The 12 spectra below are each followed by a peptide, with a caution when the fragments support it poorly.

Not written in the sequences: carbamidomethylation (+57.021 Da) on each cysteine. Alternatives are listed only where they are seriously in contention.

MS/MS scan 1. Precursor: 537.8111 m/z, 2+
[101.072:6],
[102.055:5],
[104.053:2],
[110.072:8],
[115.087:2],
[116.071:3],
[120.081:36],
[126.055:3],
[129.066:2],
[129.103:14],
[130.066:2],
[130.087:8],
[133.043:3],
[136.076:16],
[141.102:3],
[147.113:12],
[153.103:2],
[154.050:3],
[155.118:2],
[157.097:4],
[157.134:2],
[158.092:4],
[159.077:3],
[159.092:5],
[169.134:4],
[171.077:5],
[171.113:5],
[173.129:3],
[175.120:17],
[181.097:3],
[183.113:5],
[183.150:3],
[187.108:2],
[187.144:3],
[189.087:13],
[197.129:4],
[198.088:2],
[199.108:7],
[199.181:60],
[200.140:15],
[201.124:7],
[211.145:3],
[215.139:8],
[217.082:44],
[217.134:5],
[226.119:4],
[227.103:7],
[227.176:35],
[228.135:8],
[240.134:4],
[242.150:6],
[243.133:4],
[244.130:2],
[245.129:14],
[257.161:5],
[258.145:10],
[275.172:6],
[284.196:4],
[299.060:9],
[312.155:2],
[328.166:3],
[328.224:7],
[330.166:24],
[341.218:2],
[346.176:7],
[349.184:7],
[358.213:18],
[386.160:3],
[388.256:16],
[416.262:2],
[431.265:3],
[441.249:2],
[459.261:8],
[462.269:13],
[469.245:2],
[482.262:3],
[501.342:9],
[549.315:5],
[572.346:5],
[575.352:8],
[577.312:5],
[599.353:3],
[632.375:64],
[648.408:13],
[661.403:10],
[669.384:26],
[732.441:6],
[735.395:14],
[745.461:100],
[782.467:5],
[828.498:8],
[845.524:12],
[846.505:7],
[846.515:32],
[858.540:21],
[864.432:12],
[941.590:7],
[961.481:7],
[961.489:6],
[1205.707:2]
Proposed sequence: SELLGLLSSR (very strong, 99%)
Peak identities:
102.06	Imm-E
158.09	y1-NH3
175.12	y1
189.09	a2
217.08	b2
245.13	y2-NH3
284.20	internal LLG
312.16	b3-H2O
330.17	b3
349.18	y3
462.27	y4
482.26	b5-H2O
575.35	y5
632.38	y6
745.46	y7
858.54	y8

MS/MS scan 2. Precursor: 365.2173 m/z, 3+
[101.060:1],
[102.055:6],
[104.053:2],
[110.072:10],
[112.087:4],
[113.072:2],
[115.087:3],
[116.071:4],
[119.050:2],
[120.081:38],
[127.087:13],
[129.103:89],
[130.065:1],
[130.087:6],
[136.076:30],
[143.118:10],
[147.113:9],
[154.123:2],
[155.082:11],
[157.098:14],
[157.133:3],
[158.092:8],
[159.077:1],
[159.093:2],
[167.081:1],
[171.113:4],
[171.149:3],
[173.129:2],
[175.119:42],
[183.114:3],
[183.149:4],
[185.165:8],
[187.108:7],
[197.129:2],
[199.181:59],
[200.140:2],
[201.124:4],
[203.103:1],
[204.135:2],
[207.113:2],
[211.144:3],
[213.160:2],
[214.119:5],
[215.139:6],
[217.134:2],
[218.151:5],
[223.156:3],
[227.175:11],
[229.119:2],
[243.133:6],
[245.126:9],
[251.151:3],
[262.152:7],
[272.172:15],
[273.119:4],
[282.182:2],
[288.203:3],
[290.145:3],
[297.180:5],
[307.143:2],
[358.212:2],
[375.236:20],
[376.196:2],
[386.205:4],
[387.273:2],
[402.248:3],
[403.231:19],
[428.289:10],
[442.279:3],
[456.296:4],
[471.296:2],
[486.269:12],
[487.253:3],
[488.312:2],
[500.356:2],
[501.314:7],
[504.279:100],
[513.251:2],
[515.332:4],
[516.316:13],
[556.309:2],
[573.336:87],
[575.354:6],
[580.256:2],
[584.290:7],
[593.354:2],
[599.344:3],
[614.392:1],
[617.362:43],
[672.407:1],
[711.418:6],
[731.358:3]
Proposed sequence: no peptide assigned

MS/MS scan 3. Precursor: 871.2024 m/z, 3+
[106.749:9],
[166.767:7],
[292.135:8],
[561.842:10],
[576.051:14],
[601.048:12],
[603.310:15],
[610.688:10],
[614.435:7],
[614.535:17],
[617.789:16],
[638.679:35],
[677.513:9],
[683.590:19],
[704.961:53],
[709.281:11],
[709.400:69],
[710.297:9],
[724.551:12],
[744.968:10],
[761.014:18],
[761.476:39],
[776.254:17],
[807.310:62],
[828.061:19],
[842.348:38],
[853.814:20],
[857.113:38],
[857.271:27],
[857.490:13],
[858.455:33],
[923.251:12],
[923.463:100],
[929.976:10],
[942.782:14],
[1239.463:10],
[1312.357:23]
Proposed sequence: none found

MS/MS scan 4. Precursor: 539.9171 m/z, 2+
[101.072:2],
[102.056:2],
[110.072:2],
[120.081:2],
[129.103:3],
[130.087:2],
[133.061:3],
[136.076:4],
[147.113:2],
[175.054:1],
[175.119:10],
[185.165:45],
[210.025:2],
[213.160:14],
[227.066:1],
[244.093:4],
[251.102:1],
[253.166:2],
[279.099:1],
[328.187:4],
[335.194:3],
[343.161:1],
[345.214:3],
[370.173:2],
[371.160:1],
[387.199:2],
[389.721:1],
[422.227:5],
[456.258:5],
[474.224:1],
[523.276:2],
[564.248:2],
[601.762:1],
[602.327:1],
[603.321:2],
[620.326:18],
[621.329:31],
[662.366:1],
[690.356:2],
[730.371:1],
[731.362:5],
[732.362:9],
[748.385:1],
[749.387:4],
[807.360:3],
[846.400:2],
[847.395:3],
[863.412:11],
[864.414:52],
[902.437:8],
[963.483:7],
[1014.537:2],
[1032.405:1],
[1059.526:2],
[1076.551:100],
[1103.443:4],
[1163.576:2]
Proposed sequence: unidentified

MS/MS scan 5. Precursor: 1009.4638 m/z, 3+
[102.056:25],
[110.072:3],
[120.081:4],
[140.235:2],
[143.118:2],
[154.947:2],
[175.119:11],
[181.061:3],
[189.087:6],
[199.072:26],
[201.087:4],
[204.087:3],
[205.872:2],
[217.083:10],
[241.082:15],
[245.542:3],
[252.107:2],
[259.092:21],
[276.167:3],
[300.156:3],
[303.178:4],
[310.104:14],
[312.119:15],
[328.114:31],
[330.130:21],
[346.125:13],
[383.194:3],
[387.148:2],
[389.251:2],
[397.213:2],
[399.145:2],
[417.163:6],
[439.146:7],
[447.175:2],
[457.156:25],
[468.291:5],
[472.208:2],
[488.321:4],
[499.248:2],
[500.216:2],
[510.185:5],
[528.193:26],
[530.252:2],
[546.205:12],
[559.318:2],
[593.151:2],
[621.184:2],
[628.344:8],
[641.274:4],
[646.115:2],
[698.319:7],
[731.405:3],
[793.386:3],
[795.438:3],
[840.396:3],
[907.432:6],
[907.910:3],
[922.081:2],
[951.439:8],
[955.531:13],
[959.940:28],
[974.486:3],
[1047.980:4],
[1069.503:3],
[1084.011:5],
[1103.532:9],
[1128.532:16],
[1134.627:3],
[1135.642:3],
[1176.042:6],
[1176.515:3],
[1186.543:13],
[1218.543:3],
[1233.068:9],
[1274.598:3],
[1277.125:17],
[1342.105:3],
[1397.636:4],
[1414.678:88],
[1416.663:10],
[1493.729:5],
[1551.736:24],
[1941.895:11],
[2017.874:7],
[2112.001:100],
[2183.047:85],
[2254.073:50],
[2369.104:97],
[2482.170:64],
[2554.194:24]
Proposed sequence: no confident match

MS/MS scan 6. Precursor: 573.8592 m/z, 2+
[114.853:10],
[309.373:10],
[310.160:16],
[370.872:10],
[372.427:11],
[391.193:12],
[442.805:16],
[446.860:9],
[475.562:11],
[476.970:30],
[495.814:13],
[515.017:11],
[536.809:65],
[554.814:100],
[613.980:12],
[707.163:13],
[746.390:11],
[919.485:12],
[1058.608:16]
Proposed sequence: no confident match

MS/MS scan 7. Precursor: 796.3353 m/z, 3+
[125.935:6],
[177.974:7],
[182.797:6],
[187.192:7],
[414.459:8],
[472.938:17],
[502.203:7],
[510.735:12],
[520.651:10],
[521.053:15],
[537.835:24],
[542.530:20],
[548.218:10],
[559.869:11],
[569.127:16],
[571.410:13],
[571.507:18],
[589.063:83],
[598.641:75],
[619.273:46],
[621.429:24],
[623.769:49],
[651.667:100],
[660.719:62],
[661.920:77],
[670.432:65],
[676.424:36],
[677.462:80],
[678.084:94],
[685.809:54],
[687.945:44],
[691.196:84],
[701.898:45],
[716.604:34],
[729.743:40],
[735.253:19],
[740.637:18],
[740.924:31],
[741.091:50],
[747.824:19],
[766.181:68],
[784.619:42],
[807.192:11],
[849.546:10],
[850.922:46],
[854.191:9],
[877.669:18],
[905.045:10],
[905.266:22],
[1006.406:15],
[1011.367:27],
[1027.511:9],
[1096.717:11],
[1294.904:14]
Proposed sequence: none found

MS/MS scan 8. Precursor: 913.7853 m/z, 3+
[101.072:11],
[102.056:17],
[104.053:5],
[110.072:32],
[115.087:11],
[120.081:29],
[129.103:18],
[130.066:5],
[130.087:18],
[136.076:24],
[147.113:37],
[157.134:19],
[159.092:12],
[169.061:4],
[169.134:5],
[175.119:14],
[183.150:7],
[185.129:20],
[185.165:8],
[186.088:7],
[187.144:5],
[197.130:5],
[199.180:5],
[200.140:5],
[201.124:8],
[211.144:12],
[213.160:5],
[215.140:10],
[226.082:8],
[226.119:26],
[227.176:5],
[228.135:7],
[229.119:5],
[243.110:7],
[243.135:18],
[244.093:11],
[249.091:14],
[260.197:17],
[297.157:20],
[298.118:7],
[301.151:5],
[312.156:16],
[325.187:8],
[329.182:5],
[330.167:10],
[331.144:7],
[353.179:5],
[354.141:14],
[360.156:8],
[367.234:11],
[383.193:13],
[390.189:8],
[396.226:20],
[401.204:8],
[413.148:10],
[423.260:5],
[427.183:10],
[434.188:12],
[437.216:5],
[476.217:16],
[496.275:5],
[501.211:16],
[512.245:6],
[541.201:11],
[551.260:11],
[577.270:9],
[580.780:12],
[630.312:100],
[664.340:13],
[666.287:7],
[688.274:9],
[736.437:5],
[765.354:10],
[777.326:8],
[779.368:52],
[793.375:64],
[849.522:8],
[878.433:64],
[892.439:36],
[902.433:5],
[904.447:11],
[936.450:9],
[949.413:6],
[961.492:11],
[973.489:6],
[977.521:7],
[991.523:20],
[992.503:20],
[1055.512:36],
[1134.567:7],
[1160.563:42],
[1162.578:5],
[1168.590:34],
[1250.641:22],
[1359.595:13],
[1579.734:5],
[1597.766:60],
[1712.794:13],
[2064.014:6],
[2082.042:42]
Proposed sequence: EWDQFAATNPQAVILYVYPVDDGK (strong, 90%)
Peak identities:
101.07	Imm-Q
102.06	a1
120.08	Imm-F
129.10	y1-H2O
130.09	y1-NH3
136.08	Imm-Y
147.11	y1
159.09	Imm-W
297.16	internal PQA
298.12	b2-H2O
301.15	y3-H2O
312.16	internal PVD
396.23	internal PQAV
413.15	b3-H2O
427.18	internal PVDD
434.19	y4
541.20	b4-H2O
630.31	y6
688.27	b5-H2O
777.33	b6
793.38	y7
892.44	y8
949.41	b8
973.49	y18-NH3^2
1055.51	y9
1168.59	y10
1359.60	b12

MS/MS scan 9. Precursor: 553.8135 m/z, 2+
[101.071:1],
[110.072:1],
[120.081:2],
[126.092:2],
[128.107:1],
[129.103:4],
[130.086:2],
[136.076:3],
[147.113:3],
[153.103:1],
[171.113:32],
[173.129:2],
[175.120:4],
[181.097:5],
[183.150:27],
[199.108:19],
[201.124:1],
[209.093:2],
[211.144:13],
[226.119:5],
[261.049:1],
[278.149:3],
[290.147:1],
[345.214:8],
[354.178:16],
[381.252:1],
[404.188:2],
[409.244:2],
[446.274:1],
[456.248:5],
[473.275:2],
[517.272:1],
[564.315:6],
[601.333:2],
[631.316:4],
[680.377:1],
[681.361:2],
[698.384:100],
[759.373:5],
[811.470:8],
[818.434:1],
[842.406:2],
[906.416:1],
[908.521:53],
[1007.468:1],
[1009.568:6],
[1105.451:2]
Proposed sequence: unknown

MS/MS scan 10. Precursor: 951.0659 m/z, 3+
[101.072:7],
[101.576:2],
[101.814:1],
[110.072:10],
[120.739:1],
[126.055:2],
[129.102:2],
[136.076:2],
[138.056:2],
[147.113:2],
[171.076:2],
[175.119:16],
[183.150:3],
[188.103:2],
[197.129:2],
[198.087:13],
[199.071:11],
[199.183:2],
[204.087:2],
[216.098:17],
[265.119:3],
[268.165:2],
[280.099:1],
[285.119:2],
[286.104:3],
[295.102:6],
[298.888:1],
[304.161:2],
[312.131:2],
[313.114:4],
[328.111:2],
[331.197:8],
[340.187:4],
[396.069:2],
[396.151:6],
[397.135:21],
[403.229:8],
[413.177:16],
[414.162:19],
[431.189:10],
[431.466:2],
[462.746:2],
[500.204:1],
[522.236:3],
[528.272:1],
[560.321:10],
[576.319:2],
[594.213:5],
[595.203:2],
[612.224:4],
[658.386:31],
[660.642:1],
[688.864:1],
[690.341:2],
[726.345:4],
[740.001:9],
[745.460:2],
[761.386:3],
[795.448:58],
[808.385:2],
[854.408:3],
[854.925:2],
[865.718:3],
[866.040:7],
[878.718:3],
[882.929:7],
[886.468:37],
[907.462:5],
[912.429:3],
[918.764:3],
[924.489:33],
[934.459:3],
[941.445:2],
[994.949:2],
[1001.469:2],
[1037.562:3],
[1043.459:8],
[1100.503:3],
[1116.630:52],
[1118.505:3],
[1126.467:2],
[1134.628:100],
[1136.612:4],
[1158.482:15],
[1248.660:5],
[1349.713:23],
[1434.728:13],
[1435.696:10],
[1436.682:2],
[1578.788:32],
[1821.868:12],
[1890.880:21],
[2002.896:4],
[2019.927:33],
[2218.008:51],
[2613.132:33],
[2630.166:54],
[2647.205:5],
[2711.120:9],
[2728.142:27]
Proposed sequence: no peptide assigned

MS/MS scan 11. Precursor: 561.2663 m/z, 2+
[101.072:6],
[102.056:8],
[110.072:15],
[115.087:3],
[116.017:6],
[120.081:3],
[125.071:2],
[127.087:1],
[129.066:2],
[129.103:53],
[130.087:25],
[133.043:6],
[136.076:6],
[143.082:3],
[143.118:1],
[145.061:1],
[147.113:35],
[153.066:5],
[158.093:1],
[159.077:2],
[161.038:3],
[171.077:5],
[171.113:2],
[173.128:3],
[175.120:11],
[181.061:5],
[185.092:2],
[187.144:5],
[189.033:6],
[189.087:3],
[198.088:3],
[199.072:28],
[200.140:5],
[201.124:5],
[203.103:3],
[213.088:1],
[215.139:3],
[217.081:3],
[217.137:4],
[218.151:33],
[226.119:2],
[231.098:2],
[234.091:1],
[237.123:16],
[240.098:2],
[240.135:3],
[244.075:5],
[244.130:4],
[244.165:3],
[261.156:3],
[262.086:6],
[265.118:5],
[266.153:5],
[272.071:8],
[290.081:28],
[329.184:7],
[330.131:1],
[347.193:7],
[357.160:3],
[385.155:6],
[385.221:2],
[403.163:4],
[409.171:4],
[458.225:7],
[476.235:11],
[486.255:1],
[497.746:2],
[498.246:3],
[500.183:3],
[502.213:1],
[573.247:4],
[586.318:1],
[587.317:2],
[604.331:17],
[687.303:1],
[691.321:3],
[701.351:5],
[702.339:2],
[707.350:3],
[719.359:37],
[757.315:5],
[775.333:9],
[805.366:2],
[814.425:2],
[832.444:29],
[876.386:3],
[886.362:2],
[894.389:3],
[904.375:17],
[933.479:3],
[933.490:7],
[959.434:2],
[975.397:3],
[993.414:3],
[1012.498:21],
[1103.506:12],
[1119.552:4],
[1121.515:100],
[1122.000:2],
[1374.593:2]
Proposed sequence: KCNETAAEAK (very weak, 35%) / KCNETAEAAK (very weak, 30%)
Peak identities for the leading candidate:
102.06	Imm-E
129.10	y1-H2O
130.09	y1-NH3
133.04	Imm-C(cam)
147.11	y1
200.14	y2-H2O
201.12	y2-NH3
218.15	y2
226.12	internal TAA-H2O
244.13	internal TAA
329.18	y3-H2O
347.19	y3
701.35	y7-H2O
702.34	y7-NH3
719.36	y7
757.32	b7-H2O
775.33	b7
876.39	a8
886.36	b8-H2O
904.38	b8
993.41	y9

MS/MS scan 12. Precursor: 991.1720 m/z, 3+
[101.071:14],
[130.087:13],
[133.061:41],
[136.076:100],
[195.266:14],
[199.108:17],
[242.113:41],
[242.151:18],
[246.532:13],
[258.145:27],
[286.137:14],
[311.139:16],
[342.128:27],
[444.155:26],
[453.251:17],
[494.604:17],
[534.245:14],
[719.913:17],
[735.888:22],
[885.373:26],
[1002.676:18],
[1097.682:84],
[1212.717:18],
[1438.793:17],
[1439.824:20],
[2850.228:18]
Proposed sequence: DGLPACDEAIQLYSPEDPTVVSILLQK (weak, 60%)
Peak identities:
101.07	Imm-Q
130.09	y1-NH3
136.08	Imm-Y
258.15	a3
286.14	b3
342.13	internal PED
719.91	y13^2
1097.68	y10
1212.72	y11
1438.79	y13

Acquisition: The biological material was derived from Trypanosoma brucei. BioID streptavidin enrichment; short SDS-PAGE single band, reduction, alkylation, in-gel trypsin digest; nanoLC C18 108 min gradient on Q Exactive, positive mode, top-12 data-dependent HCD. For digestion, trypsin was used. Acquisition instrument: Q Exactive. These are deconvoluted peaks, so an ion of higher charge, the precursor included, can appear at its 1+ m/z.